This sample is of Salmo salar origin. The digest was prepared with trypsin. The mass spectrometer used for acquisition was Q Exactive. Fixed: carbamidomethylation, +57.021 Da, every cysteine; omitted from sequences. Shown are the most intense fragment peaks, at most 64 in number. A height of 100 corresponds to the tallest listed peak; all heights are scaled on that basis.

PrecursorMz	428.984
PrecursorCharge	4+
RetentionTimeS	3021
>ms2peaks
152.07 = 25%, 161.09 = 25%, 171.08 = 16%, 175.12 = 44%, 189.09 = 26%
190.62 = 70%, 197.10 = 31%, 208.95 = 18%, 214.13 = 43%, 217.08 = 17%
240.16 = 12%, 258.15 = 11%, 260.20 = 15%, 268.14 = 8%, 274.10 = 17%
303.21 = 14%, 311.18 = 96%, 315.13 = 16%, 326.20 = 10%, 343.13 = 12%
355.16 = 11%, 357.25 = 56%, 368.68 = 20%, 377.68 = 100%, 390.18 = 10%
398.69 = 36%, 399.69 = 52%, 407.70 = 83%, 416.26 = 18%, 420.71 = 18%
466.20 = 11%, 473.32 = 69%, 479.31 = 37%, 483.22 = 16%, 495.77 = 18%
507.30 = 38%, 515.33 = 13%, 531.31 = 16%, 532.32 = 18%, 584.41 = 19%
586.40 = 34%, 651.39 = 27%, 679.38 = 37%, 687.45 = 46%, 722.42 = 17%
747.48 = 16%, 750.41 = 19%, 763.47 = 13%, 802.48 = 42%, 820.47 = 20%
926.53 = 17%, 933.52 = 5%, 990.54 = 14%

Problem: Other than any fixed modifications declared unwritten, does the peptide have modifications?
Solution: Nope.

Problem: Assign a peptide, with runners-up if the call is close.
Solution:
  GRPPVTDGMDTLGLKR 0.99

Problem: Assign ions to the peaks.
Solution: [(175.12, "y1"), (197.10, "b2-17"), (214.13, "b2"), (274.10, "TDG internal"), (303.21, "y2"), (311.18, "b3"), (473.32, "y4"), (479.31, "a5"), (495.77, "y9(2+)"), (507.30, "b5"), (586.40, "y5"), (687.45, "y6"), (802.48, "y7"), (933.52, "y8"), (990.54, "y9")]

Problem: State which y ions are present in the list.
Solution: y1, y2, y4, y5, y6, y7, y8 and y9.

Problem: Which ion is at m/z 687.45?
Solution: Peak at m/z 687.45, assigned y6: the last 6 residues (TLGLKR), charge 1+.